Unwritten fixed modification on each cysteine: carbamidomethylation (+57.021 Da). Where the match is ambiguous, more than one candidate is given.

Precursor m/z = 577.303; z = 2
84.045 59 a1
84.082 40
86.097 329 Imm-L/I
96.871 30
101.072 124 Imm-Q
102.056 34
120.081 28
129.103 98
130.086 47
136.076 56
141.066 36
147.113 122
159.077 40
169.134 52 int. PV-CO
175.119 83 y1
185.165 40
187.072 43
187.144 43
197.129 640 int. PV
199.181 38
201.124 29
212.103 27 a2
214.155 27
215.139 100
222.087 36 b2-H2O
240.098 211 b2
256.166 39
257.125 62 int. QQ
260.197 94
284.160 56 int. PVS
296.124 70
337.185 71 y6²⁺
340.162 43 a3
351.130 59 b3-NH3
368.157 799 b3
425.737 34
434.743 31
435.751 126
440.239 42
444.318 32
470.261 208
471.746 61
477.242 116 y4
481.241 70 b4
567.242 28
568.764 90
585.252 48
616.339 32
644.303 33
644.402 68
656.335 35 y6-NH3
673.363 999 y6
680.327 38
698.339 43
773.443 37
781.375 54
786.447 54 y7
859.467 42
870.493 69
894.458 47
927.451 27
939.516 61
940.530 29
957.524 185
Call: [Gln->pyro-Glu]-QQQLPVSTNR (confidence 0.99)
Modifications: cyclisation to pyroglutamate on the N-terminus
Chemical formula: C48H80N16O17
Theoretical neutral mass: 1152.5887 Da
Explained intensity: 61%
Backbone bonds with an ion: 5 of 9
Measured neutral mass: 1152.591 Da
Order not fixed by the main ion series: Q1-Q2, P5-V6, S7-N9

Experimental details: Sample details: organism: Synechococcus; treatment: cyanophage infection. Proteins were subjected to digestion with trypsin. The instrument was Q Exactive, and the fragmentation method was HCD.